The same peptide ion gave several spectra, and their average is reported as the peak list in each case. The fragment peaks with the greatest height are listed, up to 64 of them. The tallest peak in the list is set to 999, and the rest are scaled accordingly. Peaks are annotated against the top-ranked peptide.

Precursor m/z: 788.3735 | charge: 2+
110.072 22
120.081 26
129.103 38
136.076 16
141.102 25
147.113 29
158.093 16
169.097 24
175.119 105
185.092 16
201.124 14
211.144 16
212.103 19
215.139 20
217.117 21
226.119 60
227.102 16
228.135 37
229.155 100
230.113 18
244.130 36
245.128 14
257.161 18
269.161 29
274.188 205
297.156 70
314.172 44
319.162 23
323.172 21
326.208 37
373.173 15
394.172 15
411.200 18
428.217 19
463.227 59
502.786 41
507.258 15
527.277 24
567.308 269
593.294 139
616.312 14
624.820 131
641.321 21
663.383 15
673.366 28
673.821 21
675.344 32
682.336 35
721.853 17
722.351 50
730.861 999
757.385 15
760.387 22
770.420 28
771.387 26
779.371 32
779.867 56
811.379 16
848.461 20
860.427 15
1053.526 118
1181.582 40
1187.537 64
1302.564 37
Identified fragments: 175.12 [y1 +R], 274.19 [y2 +V], 663.38 [y5 +FLE], 848.46 [y7 +NA], 502.79 [y8++ +R], 567.31 [y9++ +E], 624.82 [y10++ +D], 682.34 [y11++ +D], 730.86 [y12++ +P], 1302.56 [b11], 158.09 [y1-NH3], 257.16 [y2-NH3], 616.31 [y10-NH3++], 673.82 [y11-NH3++], 721.85 [y12-H2O++], 722.35 [y12-NH3++], 185.09 [a2], 779.37 [prec-H2O++], 779.87 [prec-NH3++], 120.08 [imm(F)]
Interpretation: DPDDERNAFLEVR - 99%
PTMs: none; Calculated monoisotopic mass: 1574.7325 Da; From protein: Peptide chain release factor RF1 (prfA, P0A7I0); Protein's organism: Escherichia coli

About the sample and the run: Organism(s): Escherichia coli. Ion dissociation was performed by HCD.